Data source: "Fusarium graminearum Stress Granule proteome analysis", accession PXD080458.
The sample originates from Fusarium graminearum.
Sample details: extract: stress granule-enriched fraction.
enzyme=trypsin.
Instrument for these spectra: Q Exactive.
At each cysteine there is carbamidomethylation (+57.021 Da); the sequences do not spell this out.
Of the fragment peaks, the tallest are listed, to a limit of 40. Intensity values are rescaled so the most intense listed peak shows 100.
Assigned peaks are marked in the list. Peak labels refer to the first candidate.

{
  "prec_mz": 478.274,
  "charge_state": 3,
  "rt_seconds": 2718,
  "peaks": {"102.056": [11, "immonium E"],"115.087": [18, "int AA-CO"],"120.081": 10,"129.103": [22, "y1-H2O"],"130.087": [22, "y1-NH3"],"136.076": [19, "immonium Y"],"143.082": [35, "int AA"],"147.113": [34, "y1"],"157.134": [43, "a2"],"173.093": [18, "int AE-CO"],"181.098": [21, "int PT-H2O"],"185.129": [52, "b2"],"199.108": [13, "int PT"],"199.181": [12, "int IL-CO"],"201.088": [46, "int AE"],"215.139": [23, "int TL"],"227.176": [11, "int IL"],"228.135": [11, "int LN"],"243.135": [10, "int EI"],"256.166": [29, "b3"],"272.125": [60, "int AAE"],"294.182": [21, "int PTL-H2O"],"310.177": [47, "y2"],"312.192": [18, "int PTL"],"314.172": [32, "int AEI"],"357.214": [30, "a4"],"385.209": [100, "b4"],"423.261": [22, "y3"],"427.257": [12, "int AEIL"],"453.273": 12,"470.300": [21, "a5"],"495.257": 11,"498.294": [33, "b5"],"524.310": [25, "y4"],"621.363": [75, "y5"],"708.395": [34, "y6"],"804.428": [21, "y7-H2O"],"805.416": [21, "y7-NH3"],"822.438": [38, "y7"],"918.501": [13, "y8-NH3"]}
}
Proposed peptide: IAAEILNSPTLYK
How sure: near certain, 99%
Mods: none | Calculated mass: 1431.7973 Da | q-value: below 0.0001 | Source protein: Aspartate aminotransferase (FUG_LOCUS296850, A0A4U9FAG3) | Organism: Gibberella zeae | Measured neutral mass: 1431.800 Da | Order taken from the database: I1-A2